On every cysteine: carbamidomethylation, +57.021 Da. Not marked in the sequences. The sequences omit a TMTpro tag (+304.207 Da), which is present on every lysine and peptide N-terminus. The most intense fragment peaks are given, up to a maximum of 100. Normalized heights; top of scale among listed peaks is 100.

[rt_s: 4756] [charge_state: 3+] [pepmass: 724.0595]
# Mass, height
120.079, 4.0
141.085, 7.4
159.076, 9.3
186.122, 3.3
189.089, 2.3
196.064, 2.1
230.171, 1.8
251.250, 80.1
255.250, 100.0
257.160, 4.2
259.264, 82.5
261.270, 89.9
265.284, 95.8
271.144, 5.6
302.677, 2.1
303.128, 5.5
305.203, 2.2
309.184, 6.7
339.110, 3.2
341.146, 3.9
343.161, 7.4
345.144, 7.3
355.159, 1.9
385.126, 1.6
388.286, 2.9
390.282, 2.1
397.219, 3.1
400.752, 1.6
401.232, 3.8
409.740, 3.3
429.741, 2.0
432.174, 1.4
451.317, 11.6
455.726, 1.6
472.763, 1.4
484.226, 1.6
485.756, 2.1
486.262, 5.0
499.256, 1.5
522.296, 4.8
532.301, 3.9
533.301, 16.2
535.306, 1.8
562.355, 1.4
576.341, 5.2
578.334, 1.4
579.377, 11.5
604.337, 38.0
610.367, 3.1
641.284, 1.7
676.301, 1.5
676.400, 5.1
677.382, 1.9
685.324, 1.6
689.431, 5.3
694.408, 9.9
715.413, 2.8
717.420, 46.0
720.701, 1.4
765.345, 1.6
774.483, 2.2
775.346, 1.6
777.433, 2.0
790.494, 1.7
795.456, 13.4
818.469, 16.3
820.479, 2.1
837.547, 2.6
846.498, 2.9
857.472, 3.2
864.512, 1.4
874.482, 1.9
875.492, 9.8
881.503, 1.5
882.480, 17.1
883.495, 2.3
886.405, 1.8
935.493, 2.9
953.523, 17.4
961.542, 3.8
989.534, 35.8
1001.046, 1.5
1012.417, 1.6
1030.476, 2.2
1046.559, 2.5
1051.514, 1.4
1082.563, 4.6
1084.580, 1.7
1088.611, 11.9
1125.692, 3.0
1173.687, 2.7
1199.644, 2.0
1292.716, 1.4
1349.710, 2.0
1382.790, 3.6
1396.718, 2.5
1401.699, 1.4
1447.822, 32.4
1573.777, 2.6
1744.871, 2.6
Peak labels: 451.317 y1 +K, 579.377 y2 +Q, 694.408 y3 +D, 795.456 y4 +T, 882.480 y5 +S, 953.523 y6 +A, 1082.563 y7 +E, 533.301 b2 +NN, 604.337 b3 +A, 717.420 b4 +L, 818.469 b5 +T, 875.492 b6 +G, 989.534 b7 +N, 1088.611 b8 +V, 562.355 y2-17, 676.400 y3-18, 677.382 y3-17, 777.433 y4-18, 857.472 b6-18, 1199.644 b9-18, 1573.777 b13-18, 576.341 a3, 689.431 a4, 961.542 a7, 343.161 internal-NVE, 432.174 internal-STDQ
Candidates, best first: {"NNALTGNVEASTDQK": "confident"}
Monoisotopic mass: 2169.1523 Da; Precursor mass error: +2.0 ppm; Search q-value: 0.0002; Order not shown by the fragments: N1-N2

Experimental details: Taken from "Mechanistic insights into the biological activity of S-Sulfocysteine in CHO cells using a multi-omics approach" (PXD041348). Sample organism: Cricetulus griseus. Experimental condition: run type: fraction series; strain: CHO-K1 GS; material: cells; extract: tryptic peptides, high pH reversed-phase fraction; fraction: fraction 2. Enzyme: trypsin. Spectra were acquired on timsTOF Pro.